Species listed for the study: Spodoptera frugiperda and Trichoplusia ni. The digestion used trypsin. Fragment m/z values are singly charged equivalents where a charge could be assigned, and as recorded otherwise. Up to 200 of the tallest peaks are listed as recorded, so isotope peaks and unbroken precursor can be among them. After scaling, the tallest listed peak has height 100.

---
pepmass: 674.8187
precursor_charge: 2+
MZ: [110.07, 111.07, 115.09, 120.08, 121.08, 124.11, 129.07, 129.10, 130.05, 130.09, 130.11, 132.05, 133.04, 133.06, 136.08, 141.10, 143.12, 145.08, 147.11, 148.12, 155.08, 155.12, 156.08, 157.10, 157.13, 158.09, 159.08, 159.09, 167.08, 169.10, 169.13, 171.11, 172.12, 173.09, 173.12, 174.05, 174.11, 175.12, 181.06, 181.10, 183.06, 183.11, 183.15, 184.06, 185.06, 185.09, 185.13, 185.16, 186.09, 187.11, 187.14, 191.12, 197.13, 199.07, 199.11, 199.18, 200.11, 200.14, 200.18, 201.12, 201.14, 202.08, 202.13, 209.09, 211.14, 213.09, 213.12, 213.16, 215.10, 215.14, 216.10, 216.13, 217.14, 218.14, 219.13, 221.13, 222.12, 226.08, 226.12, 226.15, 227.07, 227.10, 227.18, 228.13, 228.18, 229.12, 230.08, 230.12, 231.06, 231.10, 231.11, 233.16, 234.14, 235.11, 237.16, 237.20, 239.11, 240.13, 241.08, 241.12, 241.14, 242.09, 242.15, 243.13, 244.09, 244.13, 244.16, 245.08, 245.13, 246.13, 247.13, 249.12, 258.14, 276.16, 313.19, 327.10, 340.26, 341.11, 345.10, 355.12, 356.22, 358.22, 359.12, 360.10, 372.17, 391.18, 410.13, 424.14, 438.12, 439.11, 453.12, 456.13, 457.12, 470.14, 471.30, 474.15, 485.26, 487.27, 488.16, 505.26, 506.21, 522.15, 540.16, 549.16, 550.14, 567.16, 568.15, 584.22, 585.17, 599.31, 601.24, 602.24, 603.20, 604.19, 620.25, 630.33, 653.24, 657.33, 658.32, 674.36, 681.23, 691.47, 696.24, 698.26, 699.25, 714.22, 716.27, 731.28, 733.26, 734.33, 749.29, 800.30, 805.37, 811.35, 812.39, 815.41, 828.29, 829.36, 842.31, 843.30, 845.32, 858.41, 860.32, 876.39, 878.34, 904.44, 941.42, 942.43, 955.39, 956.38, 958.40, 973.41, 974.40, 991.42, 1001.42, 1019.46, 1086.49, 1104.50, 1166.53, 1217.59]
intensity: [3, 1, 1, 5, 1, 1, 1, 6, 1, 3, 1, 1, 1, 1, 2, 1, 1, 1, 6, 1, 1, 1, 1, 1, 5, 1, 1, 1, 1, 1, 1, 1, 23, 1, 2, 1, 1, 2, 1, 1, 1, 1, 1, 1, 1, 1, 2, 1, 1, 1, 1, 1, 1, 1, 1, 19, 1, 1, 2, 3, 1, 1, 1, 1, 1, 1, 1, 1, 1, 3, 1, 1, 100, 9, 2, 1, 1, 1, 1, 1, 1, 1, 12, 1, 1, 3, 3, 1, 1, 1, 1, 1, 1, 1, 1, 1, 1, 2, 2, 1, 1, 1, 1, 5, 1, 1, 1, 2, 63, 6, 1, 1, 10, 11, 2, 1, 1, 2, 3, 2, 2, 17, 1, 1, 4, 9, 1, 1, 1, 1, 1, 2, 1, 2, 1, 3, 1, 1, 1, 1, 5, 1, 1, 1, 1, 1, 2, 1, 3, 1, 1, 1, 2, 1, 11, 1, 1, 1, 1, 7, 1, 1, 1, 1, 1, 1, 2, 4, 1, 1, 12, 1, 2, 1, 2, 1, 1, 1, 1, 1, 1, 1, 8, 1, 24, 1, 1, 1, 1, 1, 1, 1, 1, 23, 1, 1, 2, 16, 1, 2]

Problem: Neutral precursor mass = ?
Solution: 1347.623 Da, the result of (m/z minus 1.00728) times 2.

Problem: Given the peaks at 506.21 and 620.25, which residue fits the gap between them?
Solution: That is a gap of 114.04, so it matches asparagine (N) (residue mass 114.04).

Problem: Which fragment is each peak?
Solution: 147.11 y1 +K | 276.16 y2 +E | 391.18 y3 +D | 506.21 y4 +D | 620.25 y5 +N | 749.29 y6 +E | 878.34 y7 +E | 991.42 y8 +L | 1104.50 y9 +L | 1217.59 y10 +L | 245.13 b2 +ML | 358.22 b3 +L | 471.30 b4 +L | 129.10 y1-H2O | 130.09 y1-NH3 | 258.14 y2-H2O | 602.24 y5-H2O | 731.28 y6-H2O | 860.32 y7-H2O | 973.41 y8-H2O | 974.40 y8-NH3 | 1086.49 y9-H2O | 217.14 a2 | 199.18 int(LL-CO) | 202.08 int(ND-CO) | 215.14 int(LE-CO) | 216.10 int(EN-CO) | 226.08 int(EN-H2O) | 227.18 int(LL) | 230.08 int(ND) | 231.06 int(DD) | 243.13 int(LE) | 244.09 int(EN) | 340.26 int(LLL) | 341.11 int(END-H2O) | 345.10 int(NDD) | 356.22 int(LLE) | 359.12 int(END) | 360.10 int(DDE) | 474.15 int(ENDD) | 488.16 int(EEND) | 130.11 y1-H2O M+1 | 148.12 y1 M+1 | 200.18 int(LL-CO) M+1 | 218.14 a2 M+1 | 228.18 int(LL) M+1 | 246.13 b2 M+1

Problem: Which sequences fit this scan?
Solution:
* MLLLEENDDEK (secure)

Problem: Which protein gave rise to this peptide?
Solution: 5-formyltetrahydrofolate cyclo-ligase (LOC118265790, A0A9R0DPA5, Spodoptera frugiperda), residues 113 to 123; number of other genes with the same peptide: 1.